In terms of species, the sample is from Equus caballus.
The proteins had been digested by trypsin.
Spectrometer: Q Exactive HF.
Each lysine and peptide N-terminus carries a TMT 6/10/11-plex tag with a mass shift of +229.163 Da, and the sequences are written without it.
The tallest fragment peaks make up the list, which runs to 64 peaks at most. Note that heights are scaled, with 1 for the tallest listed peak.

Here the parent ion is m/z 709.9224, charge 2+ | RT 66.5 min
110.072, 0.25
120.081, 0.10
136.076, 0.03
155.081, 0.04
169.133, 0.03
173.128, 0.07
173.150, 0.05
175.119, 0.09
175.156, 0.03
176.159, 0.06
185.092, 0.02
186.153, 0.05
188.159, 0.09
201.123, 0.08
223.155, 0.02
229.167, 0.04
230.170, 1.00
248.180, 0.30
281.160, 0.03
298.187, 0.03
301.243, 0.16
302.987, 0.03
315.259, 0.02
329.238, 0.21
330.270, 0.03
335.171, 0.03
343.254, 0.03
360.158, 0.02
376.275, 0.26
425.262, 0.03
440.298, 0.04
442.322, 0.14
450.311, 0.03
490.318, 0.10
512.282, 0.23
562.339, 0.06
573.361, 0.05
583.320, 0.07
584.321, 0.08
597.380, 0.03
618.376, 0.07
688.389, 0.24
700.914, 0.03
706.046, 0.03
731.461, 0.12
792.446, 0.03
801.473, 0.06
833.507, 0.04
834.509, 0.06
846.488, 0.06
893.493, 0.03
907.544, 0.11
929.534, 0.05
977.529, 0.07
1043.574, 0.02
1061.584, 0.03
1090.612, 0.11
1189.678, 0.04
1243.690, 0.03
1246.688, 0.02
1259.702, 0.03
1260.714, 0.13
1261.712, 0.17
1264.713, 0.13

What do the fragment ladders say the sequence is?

Converting the precursor at m/z 709.9224 (2+) to neutral mass gives 1417.830 Da.

From a start of water plus a proton (19.018), the y ions read from the C-terminal end:
y1 376.275: +357.257 = K(+229.16)
y2 490.318: +114.043 = N
y3 618.376: +128.058 = Q
y4 731.461: +113.085 = L/I
y5 846.488: +115.027 = D
y6 977.529: +131.041 = M
y7 1090.612: +113.083 = L/I
Remaining mass between the last y ion and MH+: 328.23 = V with the terminal +229.16

b series, reading in from the N-terminus, initial value a proton (1.007):
b1 329.238: +328.231 = V with the terminal +229.16
b2 442.322: +113.084 = L/I
b3 573.361: +131.039 = M
b4 688.389: +115.028 = D
b5 801.473: +113.084 = L/I
b6 929.534: +128.061 = Q
b7 1043.574: +114.040 = N
Final b -> MH+ less water: 357.25 = K(+229.16)

Answer: the peptide is VLMDLQNK, with calculated mass 1417.837 Da. Telling L from I takes more than these masses.

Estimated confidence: confident, 99%
Peak annotations: 230.170 intact tag; 301.243 a1; 329.238 b1; 360.158 internal LMD; 376.275 y1; 442.322 b2; 490.318 y2; 573.361 b3; 618.376 y3; 688.389 b4; 700.914 prec-H2O^2+; 731.461 y4; 801.473 b5; 846.488 y5; 929.534 b6; 977.529 y6; 1043.574 b7; 1090.612 y7